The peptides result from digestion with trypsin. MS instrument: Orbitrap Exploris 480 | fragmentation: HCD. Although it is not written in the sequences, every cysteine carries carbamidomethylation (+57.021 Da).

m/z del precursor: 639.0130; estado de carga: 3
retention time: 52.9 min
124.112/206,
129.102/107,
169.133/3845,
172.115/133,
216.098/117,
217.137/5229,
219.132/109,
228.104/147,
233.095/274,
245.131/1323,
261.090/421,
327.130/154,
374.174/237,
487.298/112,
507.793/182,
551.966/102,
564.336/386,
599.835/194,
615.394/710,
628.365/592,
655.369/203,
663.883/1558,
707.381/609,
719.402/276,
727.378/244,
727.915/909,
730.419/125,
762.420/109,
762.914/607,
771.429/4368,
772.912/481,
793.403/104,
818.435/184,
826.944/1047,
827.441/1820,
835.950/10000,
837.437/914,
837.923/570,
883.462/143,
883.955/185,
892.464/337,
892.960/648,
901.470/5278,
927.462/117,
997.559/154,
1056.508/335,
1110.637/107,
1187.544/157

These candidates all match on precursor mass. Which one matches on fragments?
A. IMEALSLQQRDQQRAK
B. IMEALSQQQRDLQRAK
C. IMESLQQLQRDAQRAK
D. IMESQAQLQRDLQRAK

D. Counting the matched b and y ions gives 5 for A, 8 for B, 6 for C and 12 for D.

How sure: 99%
Peaks accounted for:
835.950,y14(2+)
901.470,y15(2+)
217.137,a2
771.429,y13(2+)
827.441,y14-NH3(2+)
663.883,y11(2+)
245.131,b2
826.944,y14-H2O(2+)
727.915,y12(2+)
615.394,y5
892.960,y15-NH3(2+)
762.914,y13-NH3(2+)
628.365,y10(2+)
261.090,ME internal
564.336,y9(2+)
892.464,y15-H2O(2+)
719.402,y12-NH3(2+)
233.095,ME-CO internal
374.174,b3
655.369,y11-NH3(2+)
507.793,y8(2+)
997.559,y8-NH3
730.419,y6
216.098,SQ internal
762.420,y13-H2O(2+)
129.102,y1-H2O
1110.637,y9-NH3